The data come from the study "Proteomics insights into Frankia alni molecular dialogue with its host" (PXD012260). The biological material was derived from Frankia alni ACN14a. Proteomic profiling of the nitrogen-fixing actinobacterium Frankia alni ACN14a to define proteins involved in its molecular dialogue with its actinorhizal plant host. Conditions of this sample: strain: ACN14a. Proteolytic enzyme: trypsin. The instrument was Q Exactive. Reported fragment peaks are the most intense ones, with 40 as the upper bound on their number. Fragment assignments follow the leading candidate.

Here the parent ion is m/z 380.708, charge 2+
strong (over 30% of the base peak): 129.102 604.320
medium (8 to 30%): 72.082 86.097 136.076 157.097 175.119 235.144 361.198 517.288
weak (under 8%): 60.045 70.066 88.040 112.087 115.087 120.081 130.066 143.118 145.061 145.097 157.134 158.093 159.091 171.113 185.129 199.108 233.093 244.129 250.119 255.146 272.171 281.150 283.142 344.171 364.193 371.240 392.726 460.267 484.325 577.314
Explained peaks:
175.119 → y1
361.198 → y2
460.267 → y3
517.288 → y4
604.320 → y5
157.097 → b2
244.129 → b3
158.093 → y1-NH3
344.171 → y2-NH3
283.142 → b4-H2O
129.102 → a2
145.061 → internal SG
60.045 → imm S
72.082 → imm V
112.087 → imm R-NH3
159.091 → imm W
First choice: GVSGVWR 99%
PTMs: none
Chemical formula: C34H53N11O9
Calculated monoisotopic mass: 759.4028 Da
Intensity explained: 72%
Backbone bonds with an ion: 5 of 6
Protein: Circadian input-output histidine kinase CikA (FRAAL6414, Q0RBZ3)
Species: Frankia alni
Precursor neutral mass: 759.401 Da